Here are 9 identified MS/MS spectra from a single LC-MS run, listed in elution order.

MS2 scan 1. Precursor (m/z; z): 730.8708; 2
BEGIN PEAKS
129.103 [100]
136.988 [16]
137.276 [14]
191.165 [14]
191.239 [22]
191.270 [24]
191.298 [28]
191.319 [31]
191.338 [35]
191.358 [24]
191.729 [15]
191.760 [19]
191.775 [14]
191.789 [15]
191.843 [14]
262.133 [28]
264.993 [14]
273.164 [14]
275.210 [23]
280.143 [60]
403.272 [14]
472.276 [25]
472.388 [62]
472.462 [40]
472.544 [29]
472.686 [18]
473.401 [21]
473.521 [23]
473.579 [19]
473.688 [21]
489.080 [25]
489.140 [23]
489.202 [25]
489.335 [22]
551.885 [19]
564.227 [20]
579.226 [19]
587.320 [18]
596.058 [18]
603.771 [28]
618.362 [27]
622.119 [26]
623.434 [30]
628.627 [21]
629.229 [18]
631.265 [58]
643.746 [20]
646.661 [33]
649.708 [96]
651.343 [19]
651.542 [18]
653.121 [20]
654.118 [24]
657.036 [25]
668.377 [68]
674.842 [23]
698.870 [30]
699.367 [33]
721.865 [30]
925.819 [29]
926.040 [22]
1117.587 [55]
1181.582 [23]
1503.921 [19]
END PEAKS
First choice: AAHSM[Oxidation]DTLGSAGAKK, fairly high
Modifications: oxidation on M5 | Bonds covered: 5 of 14 | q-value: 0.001
Peaks accounted for:
| m/z | ion |
|---|---|
| 129.103 | y1-H2O |
| 262.133 | b3-H2O |
| 275.210 | y2 |
| 280.143 | b3 |
| 403.272 | y4 |
| 618.362 | y7 |
| 629.229 | b6 |
| 698.870 | p-CH4SO 2+ |
| 699.367 | p-CH4SO 2+ M+1 |
| 721.865 | p-H2O 2+ |
| 1117.587 | y12-CH4SO |
| 1181.582 | y12 |

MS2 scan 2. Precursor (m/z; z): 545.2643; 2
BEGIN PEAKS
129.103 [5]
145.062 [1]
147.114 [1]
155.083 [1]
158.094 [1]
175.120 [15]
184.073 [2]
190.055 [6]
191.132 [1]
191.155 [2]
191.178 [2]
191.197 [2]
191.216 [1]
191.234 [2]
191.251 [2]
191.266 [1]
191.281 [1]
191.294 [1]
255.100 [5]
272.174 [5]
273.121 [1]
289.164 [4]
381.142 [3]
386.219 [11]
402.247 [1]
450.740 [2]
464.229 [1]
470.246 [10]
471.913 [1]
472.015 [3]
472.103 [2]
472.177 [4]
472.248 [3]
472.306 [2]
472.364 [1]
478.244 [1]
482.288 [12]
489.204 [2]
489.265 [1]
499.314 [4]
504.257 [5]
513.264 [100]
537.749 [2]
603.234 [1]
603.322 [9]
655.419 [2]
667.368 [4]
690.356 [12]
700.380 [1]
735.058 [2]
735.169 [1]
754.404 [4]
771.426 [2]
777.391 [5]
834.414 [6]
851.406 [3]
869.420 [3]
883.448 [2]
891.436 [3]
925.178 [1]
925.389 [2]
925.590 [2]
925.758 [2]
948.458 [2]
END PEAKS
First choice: [Acetyl]-M[Oxidation]ESGQPARR, high
Modifications: acetylation on the N-terminus and oxidation on M1 | Bonds covered: 4 of 8 | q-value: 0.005
Peaks accounted for:
| m/z | ion |
|---|---|
| 158.094 | y1-NH3 |
| 175.120 | y1 |
| 190.055 | b1 |
| 255.100 | b2-CH4SO |
| 273.121 | SGQ internal |
| 386.219 | y7 2+ |
| 450.740 | y8 2+ |
| 482.288 | y4-NH3 |
| 499.314 | y4 |
| 513.264 | p-CH4SO 2+ |
| 667.368 | y6-NH3 |
| 754.404 | y7-NH3 |
| 771.426 | y7 |
| 851.406 | b8-CH4SO |
| 883.448 | y8-NH3 |

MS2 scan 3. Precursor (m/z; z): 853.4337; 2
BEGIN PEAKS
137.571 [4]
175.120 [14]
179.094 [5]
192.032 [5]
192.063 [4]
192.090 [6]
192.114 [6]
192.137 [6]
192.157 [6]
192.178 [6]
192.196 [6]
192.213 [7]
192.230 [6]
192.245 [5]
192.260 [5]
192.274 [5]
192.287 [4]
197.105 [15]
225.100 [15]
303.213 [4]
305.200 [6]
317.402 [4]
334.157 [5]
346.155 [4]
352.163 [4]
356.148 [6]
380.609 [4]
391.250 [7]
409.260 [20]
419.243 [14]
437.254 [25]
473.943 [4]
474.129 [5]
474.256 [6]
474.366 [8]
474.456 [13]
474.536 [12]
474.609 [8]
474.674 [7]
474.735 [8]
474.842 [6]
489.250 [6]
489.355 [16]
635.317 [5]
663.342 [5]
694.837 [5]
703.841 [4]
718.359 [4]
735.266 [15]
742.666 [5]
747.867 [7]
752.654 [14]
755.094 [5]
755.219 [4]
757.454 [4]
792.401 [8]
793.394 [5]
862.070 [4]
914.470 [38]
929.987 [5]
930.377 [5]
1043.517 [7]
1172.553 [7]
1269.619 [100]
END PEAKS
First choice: LVSHPEEPVAGAQTDR, fairly high
Modifications: none | Bonds covered: 7 of 15 | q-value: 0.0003
Peaks accounted for:
| m/z | ion |
|---|---|
| 175.120 | y1 |
| 197.105 | SH-CO internal |
| 225.100 | SH internal |
| 356.148 | PEE internal |
| 409.260 | a4 |
| 419.243 | b4-H2O |
| 437.254 | b4 |
| 635.317 | y12 2+ |
| 663.342 | b6 |
| 694.837 | y13-H2O 2+ |
| 703.841 | y13 2+ |
| 718.359 | y7 |
| 792.401 | b7 |
| 914.470 | y9 |
| 1043.517 | y10 |
| 1172.553 | y11 |
| 1269.619 | y12 |

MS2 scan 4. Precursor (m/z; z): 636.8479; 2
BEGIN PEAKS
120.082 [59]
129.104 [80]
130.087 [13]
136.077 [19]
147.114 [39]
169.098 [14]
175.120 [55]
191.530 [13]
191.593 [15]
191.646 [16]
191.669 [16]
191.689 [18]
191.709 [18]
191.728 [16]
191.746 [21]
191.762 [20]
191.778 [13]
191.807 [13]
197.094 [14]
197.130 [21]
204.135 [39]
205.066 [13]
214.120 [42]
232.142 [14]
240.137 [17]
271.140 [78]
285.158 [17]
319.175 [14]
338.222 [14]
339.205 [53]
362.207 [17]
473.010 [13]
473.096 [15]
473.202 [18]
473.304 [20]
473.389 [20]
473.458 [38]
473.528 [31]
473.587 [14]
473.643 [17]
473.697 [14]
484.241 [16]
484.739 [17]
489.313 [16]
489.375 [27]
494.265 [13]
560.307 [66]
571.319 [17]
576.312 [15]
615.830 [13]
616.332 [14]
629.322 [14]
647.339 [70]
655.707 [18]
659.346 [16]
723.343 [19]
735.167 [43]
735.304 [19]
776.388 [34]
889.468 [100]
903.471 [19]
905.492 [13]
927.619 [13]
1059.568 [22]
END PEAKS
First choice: VNGILESPTGTGK, high
Modifications: none | Bonds covered: 9 of 12 | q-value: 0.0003
Peaks accounted for:
| m/z | ion |
|---|---|
| 129.104 | y1-H2O |
| 130.087 | y1-NH3 |
| 147.114 | y1 |
| 197.094 | b2-NH3 |
| 204.135 | y2 |
| 214.120 | b2 |
| 271.140 | b3 |
| 285.158 | NGI internal |
| 362.207 | y4 |
| 560.307 | y6 |
| 629.322 | y7-H2O |
| 647.339 | y7 |
| 776.388 | y8 |
| 889.468 | y9 |
| 1059.568 | y11 |

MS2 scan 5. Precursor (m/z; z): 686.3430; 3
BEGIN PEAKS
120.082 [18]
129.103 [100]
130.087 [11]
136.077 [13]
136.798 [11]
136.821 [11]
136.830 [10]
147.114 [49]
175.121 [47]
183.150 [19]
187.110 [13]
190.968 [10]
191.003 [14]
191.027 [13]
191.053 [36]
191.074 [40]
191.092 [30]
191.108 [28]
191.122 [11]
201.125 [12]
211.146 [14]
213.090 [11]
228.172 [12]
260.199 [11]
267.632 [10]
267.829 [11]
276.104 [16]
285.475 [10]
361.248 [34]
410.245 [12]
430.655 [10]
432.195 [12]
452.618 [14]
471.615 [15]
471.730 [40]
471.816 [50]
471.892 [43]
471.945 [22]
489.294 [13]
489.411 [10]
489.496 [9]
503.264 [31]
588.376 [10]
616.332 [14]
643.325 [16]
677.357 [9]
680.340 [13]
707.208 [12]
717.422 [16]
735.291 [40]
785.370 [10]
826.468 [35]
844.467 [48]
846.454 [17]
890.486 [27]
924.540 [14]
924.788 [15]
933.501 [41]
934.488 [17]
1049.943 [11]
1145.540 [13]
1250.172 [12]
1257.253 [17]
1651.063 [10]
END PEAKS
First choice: VKQM[Oxidation]PFTEM[Oxidation]SEENITIK, high
Modifications: oxidation on M4 and oxidation on M9 | Bonds covered: 9 of 16 | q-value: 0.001
Peaks accounted for:
| m/z | ion |
|---|---|
| 120.082 | imm F |
| 129.103 | y1-H2O |
| 130.087 | y1-NH3 |
| 147.114 | y1 |
| 211.146 | b2-NH3 |
| 228.172 | b2 |
| 260.199 | y2 |
| 361.248 | y3 |
| 503.264 | b4 |
| 588.376 | y5 |
| 680.340 | p-H2O 3+ |
| 717.422 | y6 |
| 846.454 | y7 |
| 933.501 | y8 |

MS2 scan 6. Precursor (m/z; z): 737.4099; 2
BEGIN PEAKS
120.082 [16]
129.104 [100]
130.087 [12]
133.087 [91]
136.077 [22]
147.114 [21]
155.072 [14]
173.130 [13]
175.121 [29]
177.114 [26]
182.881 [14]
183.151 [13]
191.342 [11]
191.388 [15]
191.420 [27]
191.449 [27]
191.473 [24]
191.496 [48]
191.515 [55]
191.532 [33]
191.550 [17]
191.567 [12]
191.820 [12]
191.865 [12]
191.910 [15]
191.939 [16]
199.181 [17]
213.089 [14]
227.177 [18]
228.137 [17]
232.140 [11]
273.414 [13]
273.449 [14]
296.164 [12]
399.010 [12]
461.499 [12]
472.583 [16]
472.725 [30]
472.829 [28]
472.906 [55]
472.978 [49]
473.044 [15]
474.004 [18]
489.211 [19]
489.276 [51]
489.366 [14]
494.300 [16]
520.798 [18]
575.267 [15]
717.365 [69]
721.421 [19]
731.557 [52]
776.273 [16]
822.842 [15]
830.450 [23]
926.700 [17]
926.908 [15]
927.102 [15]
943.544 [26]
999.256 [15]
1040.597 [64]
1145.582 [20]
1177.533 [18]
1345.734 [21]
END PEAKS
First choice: KSISDLIGSLNNGR, fairly high
Modifications: none | Bonds covered: 7 of 13 | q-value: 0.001
Peaks accounted for:
| m/z | ion |
|---|---|
| 175.121 | y1 |
| 232.140 | y2 |
| 717.365 | y7 |
| 830.450 | y8 |
| 943.544 | y9 |
| 1145.582 | y11 |
| 1345.734 | y13 |

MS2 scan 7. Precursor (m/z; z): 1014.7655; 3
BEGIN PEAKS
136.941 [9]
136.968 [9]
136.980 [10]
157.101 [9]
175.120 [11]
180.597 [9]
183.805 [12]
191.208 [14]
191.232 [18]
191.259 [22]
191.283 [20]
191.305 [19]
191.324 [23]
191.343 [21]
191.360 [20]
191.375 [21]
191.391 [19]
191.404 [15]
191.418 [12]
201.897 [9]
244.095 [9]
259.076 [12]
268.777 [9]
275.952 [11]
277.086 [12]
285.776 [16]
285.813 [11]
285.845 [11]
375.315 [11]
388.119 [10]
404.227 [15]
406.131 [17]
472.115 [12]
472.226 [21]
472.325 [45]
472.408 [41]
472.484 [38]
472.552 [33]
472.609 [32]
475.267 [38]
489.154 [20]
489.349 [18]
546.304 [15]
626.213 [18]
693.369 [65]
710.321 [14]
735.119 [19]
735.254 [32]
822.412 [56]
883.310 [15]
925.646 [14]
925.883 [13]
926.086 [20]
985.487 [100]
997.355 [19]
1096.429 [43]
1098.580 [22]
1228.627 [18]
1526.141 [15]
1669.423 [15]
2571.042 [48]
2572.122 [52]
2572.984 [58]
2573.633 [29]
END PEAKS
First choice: DHEEDQENVNEAEM[Oxidation]EEIYEFAATQR, fairly high
Modifications: oxidation on M14 | Bonds covered: 12 of 24 | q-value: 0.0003
Peaks accounted for:
| m/z | ion |
|---|---|
| 175.120 | y1 |
| 388.119 | EM[Oxidation]E-H2O internal |
| 404.227 | y3 |
| 406.131 | EM[Oxidation]E internal |
| 475.267 | y4 |
| 546.304 | y5 |
| 626.213 | b5 |
| 693.369 | y6 |
| 822.412 | y7 |
| 883.310 | b7 |
| 985.487 | y8 |
| 997.355 | b8 |
| 1096.429 | b9 |
| 1098.580 | y9 |

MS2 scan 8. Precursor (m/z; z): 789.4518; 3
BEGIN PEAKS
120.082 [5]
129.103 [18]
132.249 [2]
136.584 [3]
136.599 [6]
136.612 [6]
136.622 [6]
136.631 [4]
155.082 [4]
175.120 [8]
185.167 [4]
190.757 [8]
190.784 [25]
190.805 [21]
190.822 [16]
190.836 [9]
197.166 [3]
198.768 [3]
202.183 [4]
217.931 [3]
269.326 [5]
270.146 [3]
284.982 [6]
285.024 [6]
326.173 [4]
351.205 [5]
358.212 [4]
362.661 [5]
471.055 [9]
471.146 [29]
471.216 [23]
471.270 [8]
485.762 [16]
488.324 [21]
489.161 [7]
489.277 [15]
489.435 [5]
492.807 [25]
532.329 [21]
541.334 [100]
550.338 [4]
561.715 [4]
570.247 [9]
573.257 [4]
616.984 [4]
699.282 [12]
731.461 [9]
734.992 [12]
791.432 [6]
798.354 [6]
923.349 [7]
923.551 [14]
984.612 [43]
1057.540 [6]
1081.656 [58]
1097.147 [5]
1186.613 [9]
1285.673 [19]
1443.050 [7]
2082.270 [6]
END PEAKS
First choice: KFVIPLDEDEVPPGVAKPLFR, fairly high
Modifications: none | Bonds covered: 7 of 20 | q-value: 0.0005
Peaks accounted for:
| m/z | ion |
|---|---|
| 120.082 | imm F |
| 155.082 | PG internal |
| 175.120 | y1 |
| 326.173 | PLD internal |
| 351.205 | VPPG internal |
| 358.212 | b3-NH3 |
| 488.324 | b4 |
| 492.807 | y9 2+ |
| 532.329 | y4 |
| 541.334 | y10 2+ |
| 550.338 | PPGVAK internal |
| 570.247 | PLDED internal |
| 731.461 | y6 |
| 984.612 | y9 |
| 1081.656 | y10 |
| 1186.613 | b10 |
| 1285.673 | b11 |

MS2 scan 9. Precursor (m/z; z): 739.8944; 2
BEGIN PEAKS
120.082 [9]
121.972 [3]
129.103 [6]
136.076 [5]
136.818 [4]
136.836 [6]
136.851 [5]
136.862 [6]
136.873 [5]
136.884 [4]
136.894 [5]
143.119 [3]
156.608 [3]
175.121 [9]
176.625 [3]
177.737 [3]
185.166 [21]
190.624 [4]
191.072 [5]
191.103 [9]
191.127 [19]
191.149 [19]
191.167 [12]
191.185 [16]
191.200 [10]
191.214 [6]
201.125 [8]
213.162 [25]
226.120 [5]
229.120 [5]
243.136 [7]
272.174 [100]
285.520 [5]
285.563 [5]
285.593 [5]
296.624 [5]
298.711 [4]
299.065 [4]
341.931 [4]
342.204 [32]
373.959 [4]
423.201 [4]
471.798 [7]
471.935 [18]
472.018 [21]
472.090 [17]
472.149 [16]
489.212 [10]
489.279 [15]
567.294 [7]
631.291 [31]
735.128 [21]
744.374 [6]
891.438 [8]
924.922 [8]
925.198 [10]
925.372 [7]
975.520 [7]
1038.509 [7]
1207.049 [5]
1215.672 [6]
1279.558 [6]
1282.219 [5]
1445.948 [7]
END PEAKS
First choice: VLEVFFIPM[Oxidation]DPR, high
Modifications: oxidation on M9 | Bonds covered: 8 of 11 | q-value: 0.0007
Peaks accounted for:
| m/z | ion |
|---|---|
| 120.082 | imm F |
| 175.121 | y1 |
| 185.166 | a2 |
| 213.162 | b2 |
| 272.174 | y2 |
| 342.204 | b3 |
| 567.294 | y5-CH4SO |
| 631.291 | y5 |
| 744.374 | y6 |
| 891.438 | y7 |
| 1038.509 | y8 |

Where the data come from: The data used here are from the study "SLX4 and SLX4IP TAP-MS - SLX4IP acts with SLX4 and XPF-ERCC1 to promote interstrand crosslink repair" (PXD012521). The sample material stems from Homo sapiens. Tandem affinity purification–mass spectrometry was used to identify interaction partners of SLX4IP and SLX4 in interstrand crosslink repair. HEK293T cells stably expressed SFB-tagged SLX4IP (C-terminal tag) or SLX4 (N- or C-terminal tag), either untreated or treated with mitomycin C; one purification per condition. Sample details: strain: HEK293T; material: cells; treatment: mitomycin C; dose: 100 ng/ml; time: 24 h; extract: tandem affinity purification (streptavidin and S-protein beads). Protease used: trypsin. The fragmentation method was HCD, and the measurements were made on Q Exactive.